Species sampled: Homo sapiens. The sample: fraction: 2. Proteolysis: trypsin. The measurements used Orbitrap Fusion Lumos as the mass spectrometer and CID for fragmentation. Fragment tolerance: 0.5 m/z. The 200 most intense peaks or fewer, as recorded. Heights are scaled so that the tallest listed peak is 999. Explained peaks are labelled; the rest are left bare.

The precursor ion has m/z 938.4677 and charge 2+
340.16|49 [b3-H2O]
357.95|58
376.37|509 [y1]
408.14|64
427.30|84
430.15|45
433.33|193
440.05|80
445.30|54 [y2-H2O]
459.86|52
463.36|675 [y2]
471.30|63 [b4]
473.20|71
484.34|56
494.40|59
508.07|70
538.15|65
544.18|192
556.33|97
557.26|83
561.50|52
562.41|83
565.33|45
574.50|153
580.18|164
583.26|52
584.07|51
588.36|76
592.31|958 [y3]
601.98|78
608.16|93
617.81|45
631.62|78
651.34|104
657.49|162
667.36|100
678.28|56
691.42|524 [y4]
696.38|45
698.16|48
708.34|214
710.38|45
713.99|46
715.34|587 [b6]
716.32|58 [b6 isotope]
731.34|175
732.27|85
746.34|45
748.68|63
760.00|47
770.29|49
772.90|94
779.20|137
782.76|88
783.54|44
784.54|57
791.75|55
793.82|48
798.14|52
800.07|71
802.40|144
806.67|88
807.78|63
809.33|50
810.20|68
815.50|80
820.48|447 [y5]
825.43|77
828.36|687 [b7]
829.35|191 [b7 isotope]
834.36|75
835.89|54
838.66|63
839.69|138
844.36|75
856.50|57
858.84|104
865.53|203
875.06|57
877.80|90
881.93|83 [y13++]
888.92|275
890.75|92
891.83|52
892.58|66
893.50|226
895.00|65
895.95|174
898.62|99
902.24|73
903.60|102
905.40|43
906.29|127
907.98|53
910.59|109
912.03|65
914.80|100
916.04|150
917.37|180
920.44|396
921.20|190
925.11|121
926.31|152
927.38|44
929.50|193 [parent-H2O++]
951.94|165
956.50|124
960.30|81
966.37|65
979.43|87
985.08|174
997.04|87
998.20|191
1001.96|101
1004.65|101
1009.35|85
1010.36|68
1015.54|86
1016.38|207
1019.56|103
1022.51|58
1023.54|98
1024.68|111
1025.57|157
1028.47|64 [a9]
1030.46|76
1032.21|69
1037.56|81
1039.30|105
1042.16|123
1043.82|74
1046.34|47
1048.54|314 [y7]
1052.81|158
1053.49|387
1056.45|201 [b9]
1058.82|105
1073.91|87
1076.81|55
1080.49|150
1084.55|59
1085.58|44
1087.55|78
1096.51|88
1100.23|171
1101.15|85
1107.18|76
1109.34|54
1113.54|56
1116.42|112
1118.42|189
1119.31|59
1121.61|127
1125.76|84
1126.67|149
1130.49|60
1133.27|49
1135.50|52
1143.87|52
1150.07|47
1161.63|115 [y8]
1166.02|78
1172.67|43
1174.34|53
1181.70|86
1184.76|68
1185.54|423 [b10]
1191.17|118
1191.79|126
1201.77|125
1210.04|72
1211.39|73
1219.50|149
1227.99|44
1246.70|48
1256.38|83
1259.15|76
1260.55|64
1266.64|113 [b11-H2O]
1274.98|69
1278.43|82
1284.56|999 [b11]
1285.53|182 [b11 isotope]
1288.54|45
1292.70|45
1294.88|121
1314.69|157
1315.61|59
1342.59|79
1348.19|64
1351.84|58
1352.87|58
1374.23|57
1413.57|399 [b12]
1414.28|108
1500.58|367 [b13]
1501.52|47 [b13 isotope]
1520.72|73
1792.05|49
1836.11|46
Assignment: [Acetyl]-AEDLDELLDEVESK[TMT6plex]
Match confidence: near certain, 99%
Modified residues: acetylation on the N-terminus and a TMT 6/10/11-plex tag on K14; Molecular formula: C77[13C]4H131N16[15N]O33; Monoisotopic mass: 1874.9200 Da; Error: +0.5 ppm; Bonds covered: 9 of 13; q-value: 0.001; Neutral mass: 1874.921 Da